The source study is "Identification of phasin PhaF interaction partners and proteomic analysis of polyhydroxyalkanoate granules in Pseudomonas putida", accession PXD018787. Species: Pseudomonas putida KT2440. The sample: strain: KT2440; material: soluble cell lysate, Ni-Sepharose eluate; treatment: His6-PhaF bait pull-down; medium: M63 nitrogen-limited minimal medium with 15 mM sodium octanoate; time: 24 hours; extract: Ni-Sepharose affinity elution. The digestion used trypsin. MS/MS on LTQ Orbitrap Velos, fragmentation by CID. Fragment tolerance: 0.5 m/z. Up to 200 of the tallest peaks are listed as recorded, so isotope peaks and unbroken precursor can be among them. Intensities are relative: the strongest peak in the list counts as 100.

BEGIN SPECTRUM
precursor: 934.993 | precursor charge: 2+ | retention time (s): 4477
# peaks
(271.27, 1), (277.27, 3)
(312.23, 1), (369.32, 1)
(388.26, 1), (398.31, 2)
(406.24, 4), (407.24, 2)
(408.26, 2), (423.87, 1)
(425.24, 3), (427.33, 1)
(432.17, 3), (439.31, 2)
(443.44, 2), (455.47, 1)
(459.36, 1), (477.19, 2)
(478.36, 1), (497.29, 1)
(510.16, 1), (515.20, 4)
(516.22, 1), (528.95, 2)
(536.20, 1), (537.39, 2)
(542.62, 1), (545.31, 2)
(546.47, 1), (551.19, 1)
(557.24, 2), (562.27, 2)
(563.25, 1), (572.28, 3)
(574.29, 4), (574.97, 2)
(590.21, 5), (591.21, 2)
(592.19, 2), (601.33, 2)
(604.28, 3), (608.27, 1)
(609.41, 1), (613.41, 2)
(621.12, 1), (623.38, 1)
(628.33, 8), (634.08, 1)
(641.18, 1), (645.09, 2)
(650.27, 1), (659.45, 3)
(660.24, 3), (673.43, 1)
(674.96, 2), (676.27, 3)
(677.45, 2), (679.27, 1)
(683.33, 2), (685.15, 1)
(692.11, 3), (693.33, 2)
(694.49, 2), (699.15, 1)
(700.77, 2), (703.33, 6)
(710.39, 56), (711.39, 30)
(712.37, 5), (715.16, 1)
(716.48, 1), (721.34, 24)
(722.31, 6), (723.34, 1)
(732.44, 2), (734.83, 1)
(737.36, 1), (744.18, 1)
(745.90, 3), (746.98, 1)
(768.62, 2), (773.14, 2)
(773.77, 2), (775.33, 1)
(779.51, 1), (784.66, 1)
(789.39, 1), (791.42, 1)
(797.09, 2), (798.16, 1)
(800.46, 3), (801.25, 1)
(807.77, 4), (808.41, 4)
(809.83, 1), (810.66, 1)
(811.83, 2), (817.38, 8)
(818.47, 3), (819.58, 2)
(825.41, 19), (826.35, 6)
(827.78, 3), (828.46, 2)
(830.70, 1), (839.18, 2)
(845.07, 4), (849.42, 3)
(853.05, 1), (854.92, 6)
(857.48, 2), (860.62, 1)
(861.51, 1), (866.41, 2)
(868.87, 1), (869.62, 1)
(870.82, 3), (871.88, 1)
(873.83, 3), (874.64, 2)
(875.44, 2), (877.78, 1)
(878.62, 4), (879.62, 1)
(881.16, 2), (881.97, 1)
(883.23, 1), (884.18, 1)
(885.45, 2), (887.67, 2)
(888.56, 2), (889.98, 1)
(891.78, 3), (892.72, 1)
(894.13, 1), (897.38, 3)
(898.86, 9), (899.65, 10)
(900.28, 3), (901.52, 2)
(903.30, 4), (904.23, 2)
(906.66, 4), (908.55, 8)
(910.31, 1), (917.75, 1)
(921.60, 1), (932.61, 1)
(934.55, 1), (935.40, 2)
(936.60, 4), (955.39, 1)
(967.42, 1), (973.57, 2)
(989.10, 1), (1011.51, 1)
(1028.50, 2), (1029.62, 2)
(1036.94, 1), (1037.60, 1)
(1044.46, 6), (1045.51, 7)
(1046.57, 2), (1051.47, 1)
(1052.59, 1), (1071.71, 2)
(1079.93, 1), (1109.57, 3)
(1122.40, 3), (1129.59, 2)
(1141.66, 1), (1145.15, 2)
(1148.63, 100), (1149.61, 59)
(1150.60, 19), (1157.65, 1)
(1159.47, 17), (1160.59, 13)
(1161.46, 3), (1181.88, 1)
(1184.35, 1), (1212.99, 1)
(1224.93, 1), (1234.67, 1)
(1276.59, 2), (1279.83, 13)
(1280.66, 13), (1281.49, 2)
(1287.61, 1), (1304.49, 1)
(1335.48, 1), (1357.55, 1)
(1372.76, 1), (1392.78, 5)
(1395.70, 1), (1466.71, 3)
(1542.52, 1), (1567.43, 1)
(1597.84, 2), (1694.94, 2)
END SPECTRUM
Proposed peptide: FEEALMPLLDPPLEVR
Reliability: 99%
PTMs: none
Molecular formula: C86H137N19O25S
Cleavages seen: 8 of 15
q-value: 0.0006
Protein's organism: Pseudomonas putida
Matched peaks:
406.24: b3+
477.19: b4+
478.36: b4+ M+1
572.28: b5-H2O+
590.21: b5+
591.21: b5+ M+1
703.33: b6-H2O+
710.39: y6+
711.39: y6+ M+1
721.34: b6+
722.31: b6+ M+1
800.46: b7-H2O+
808.41: y7-NH3+
825.41: y7+
826.35: y7+ M+1
1044.46: b9+
1148.63: y10+
1149.61: y10+ M+1
1159.47: b10+
1160.59: b10+ M+1
1279.83: y11+
1280.66: y11+ M+1
1392.78: y12+
1466.71: b13+
1694.94: b15+